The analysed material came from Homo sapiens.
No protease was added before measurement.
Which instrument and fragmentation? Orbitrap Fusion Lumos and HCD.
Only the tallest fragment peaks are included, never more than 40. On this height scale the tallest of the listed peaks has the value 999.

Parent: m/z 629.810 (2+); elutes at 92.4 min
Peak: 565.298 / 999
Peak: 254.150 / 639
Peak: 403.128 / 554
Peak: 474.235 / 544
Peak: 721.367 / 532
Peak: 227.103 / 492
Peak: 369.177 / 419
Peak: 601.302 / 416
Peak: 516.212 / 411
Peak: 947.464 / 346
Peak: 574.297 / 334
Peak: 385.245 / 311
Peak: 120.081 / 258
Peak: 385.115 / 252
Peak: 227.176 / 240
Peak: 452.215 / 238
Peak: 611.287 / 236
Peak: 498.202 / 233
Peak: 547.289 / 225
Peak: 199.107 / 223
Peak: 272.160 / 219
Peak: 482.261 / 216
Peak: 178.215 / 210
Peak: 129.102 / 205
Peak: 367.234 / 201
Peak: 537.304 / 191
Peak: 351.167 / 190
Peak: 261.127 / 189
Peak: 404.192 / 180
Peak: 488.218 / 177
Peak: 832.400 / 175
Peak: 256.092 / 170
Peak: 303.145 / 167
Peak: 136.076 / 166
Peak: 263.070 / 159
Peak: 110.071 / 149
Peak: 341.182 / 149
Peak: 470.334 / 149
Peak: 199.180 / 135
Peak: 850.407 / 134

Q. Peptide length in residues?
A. Length: 11 residues.

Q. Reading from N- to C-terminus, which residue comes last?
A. Phenylalanine, symbol F.

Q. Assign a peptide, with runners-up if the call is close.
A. {"[Gln->pyro-Glu]-QSLPEFGITHF": 0.99}

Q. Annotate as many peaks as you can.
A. {"imm H": 110.071, "imm F": 120.081, "internal GIT-H2O": 254.150, "internal GIT": 272.160, "y2": 303.145, "y3": 404.192, "y8++": 474.235, "y5": 574.297, "y6": 721.367, "y7-H2O": 832.400, "y7": 850.407, "y8": 947.464}

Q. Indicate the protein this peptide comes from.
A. Fermitin family homolog 2 (FERMT2, Q96AC1), residues 563 to 573.